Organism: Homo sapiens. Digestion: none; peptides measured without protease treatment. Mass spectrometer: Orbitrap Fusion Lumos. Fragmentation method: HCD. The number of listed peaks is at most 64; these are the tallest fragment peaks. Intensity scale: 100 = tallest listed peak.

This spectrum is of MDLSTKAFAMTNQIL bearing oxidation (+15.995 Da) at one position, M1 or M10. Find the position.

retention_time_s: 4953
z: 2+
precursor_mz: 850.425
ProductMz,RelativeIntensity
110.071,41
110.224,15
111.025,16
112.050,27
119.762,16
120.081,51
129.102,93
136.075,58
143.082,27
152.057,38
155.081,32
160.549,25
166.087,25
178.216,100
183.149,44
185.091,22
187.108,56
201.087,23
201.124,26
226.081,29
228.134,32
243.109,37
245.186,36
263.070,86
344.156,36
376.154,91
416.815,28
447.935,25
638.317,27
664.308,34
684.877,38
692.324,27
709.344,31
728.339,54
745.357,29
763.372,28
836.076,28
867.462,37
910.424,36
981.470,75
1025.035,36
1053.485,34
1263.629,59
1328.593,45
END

Modified at M1: M[+15.9949]DLSTKAFAMTNQIL. b(2) at 263.070, b(3) at 376.154 and b(9) at 981.470 can be explained by M1 but not by M10.

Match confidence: very high, 99%
Peak identities:
immonium F	120.081
y(2)	245.186
b(2)	263.070
TNQ internal	344.156
b(3)	376.154
b(12)²⁺	664.308
b(6)	692.324
b(13)²⁺	728.339
b(7)-H2O	745.357
b(7)	763.372
b(8)	910.424
b(9)	981.470